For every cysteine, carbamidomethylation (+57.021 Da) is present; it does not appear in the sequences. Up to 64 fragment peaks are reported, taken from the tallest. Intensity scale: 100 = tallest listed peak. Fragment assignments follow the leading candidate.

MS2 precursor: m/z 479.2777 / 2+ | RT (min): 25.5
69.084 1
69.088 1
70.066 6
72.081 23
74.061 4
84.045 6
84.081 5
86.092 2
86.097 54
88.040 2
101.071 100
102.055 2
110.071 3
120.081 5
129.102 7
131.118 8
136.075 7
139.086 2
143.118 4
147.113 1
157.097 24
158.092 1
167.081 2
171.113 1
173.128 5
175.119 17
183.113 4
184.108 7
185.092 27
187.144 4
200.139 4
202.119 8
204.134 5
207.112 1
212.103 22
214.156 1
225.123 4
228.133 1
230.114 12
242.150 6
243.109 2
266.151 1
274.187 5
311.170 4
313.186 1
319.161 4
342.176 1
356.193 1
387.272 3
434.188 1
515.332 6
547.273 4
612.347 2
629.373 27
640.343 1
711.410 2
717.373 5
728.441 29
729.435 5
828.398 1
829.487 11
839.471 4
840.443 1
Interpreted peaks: 175.12 = y1, 274.19 = y2, 387.27 = y3, 515.33 = y4, 629.37 = y5, 829.49 = y7, 228.13 = b2, 158.09 = y1-NH3, 612.35 = y5-NH3, 311.17 = b3-H2O, 101.07 = a1, 200.14 = a2, 214.16 = int(QI-CO), 242.15 = int(QI), 243.11 = int(NQ), 356.19 = int(NQI), 72.08 = immonium V, 74.06 = immonium T, 84.05 = immonium Q-NH3, 86.10 = immonium L/I
Proposed peptide: QVTNQIVR
Match probability: 0.99
Modifications: none; Elemental formula: C40H72N14O13; Calculated mass: 956.5403 Da; Precursor mass error: +0.5 ppm; Bonds covered: 7 of 7; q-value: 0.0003; Source protein: Uncharacterized protein YjgR (yjgR, P39342); Position in protein: 481-488; Organism: Escherichia coli; Neutral mass: 956.541 Da; Residues whose order the peaks leave open: none

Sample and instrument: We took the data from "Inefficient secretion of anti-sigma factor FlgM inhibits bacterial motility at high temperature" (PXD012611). The sample derives from Escherichia coli. Conditions of this sample: run type: fraction series; material: cells; pool: peptides of all growth temperatures (37°C and 42°C); extract: high pH reversed-phase peptide fraction. Enzyme used for proteolysis: trypsin. Instrument = Q Exactive.